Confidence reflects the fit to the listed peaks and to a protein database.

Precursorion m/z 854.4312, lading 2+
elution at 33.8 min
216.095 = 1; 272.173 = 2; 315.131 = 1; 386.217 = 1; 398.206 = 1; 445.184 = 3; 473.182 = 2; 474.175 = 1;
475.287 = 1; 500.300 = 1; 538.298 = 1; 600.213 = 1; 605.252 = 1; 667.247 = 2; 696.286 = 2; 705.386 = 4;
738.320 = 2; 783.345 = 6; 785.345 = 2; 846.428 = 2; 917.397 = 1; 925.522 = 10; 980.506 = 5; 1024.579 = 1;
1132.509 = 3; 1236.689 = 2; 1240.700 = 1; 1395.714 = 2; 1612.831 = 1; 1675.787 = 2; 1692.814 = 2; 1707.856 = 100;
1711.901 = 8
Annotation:
- 272.173: y2
- 386.217: y3
- 925.522: y8
- 1024.579: y9
- 1395.714: y12
- 473.182: b4
- 783.345: b7
- 667.247: b6-NH3
- 1707.856: precursor
Shortlist: {"PQSC(cam)PNVPSEILNPR": "probable"}
Mass error: +4.0 ppm
Intensity explained: 71%
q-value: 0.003
Protein: Phosphoenolpyruvate carboxykinase (ATP) (pckA, A5FK68)
Taxon: Flavobacterium johnsoniae
Neutral mass: 1706.848 Da

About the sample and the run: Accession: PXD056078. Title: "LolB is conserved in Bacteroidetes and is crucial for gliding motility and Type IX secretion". The sample under study is from Flavobacterium johnsoniae. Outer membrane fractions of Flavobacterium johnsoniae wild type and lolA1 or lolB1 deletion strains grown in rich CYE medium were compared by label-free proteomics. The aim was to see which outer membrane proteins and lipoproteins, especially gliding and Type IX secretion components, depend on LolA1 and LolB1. Peptides were produced with trypsin as the protease. Source instrument: timsTOF Pro.